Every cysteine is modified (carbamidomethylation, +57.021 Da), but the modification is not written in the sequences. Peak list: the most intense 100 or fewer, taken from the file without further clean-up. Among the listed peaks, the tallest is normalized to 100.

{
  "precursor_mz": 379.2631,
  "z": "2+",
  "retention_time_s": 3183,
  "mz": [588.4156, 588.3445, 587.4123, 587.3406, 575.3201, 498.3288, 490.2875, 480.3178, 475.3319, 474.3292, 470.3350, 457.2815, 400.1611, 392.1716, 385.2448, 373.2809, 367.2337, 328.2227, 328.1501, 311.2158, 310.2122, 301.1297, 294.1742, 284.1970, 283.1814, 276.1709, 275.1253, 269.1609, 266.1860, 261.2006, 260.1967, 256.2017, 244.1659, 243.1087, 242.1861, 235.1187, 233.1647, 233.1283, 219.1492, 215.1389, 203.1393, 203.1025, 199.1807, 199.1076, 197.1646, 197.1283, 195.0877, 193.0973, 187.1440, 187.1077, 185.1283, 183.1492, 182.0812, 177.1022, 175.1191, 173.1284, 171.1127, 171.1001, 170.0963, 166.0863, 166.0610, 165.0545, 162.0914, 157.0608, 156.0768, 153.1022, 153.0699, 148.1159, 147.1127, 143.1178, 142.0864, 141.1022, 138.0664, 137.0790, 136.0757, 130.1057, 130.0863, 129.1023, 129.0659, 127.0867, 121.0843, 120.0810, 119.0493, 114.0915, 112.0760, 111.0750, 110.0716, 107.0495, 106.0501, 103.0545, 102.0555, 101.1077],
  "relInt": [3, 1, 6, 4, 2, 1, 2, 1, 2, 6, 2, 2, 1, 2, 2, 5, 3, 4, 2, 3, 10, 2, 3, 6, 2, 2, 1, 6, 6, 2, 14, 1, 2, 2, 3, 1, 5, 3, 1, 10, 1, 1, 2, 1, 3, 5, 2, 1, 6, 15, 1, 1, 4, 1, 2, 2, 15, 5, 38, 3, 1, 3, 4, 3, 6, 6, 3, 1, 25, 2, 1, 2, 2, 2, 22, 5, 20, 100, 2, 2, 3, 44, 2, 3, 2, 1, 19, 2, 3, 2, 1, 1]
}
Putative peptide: GLLTILK, tentative; VALTLIK, speculative
The fragments do not clearly separate these candidates.
Measured neutral mass: 756.512 Da
Explained peaks (top candidate): 101.1077 [K immonium] | 129.1023 [y1-H2O] | 130.0863 [y1-NH3] | 130.1057 [y1-H2O 13C] | 143.1178 [a2] | 147.1127 [y1] | 148.1159 [y1 13C] | 153.1022 [b2-H2O] | 171.1127 [b2] | 242.1861 [y2-H2O] | 256.2017 [a3] | 260.1967 [y2] | 261.2006 [y2 13C] | 266.1860 [b3-H2O] | 284.1970 [b3] | 310.2122 [int(LLT-H2O)] | 311.2158 [int(LLT-H2O) 13C] | 328.2227 [int(LLT)] | 367.2337 [b4-H2O] | 373.2809 [y3] | 385.2448 [b4] | 470.3350 [a5] | 474.3292 [y4] | 475.3319 [y4 13C] | 480.3178 [b5-H2O] | 498.3288 [b5] | 587.4123 [y5] | 588.4156 [y5 13C]

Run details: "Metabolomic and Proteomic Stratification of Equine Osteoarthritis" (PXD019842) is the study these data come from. This sample is of Equus caballus origin. Conditions of this sample: material: synovial fluid; extract: ProteoMiner depleted. Proteins were cut into peptides with trypsin. Spectra from Q Exactive.